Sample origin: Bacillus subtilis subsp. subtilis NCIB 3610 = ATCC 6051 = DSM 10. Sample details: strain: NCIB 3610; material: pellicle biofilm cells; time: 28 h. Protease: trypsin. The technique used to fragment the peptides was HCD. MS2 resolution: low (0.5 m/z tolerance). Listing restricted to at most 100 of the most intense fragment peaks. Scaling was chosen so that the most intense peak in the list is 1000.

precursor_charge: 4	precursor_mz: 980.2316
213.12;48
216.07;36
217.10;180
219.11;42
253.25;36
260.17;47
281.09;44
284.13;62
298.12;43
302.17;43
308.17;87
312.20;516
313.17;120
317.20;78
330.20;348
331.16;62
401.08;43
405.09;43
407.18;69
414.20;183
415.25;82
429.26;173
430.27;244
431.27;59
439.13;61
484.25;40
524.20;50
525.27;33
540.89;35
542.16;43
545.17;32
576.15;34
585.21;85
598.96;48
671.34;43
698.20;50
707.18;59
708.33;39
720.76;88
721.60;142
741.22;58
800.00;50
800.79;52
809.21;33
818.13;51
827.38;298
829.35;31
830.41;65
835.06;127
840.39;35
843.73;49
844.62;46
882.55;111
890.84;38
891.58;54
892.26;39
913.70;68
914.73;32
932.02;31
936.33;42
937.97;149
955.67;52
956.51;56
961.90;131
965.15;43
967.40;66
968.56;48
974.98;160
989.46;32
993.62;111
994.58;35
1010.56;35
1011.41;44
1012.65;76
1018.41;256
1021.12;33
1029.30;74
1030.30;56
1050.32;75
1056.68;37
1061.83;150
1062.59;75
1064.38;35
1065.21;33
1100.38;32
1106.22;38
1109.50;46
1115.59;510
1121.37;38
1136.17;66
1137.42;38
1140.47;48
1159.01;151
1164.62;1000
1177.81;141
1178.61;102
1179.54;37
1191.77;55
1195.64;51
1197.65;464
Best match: DTIVFC(cam)MIGAANRDPEAFEQPDVFNIHREDLGIK [99%]
Modifications: carbamidomethylation on C6; Chemical formula: C172H265N47O54S2; Theoretical neutral mass: 3916.8876 Da; Precursor mass error: +2.5 ppm; Share of listed intensity explained: 23%; Backbone bonds with an ion: 10 of 33; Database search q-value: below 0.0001; From protein: Pulcherriminic acid synthase (cypX, O34926); Precursor neutral mass: 3916.897 Da; Residues whose order the peaks leave open: D1-T2, F5-C6, M7-D14, P15-I26, R28-D30, I33-K34
Interpreted peaks:
260.17 → y2
317.20 → y3
430.27 → y4
830.41 → y7
967.40 → y8
1177.81 → y20^2
1061.83 → y28^3
217.10 → b2
330.20 → b3
429.26 → b4
312.20 → b3-H2O
302.17 → a3
431.27 → y4 13C
968.56 → y8 13C